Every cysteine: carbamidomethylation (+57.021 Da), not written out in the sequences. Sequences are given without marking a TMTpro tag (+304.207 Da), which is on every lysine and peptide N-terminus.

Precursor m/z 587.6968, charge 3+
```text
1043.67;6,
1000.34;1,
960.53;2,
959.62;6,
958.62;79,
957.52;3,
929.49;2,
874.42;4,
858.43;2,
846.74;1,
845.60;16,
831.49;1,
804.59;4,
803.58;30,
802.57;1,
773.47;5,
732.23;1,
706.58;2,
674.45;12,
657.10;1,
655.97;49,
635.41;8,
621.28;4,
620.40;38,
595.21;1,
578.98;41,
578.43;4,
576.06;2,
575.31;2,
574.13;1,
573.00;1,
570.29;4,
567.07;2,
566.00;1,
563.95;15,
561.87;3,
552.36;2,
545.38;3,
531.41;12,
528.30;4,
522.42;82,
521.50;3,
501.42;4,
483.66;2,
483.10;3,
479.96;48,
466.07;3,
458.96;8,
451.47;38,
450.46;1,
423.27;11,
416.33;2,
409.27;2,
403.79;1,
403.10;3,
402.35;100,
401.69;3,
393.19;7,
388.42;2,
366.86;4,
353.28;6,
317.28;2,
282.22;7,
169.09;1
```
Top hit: SQDPIIPALAK (99%)
PTMs: only the fixed ones
Theoretical neutral mass: 1760.0693 Da
Precursor error: -0.4 ppm
Intensity explained: 75%
Cleavages seen: 5 of 10
From protein: Microtubule-associated protein 6 (Map6, Q7TSJ2)
Organism: Mus musculus
Order not shown by the fragments: S1-I5, A8-L9
Fragment annotation:
402.35	y5++
423.27	b5++
451.47	y1+
458.96	y6++
479.96	b6++
522.42	y2+
528.30	b7++
563.95	y8++ or b8++
620.40	b9++
635.41	b3+ or y3+
655.97	b10++
803.58	y5+
804.59	y5+ isotope
845.60	b5+
846.74	b5+ isotope
958.62	b6+
959.62	b6+ isotope

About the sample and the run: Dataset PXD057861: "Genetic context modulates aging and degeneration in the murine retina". This one is from Mus musculus. Conditions of this sample: material: retina; mixed conditions: nine mouse strains at 4, 12 and 18 months, both sexes, plus pooled carrier channel. The proteins underwent trypsin digestion. Mass spectrometer Orbitrap Eclipse, fragmentation CID. MS2 resolution: low (0.5 m/z tolerance).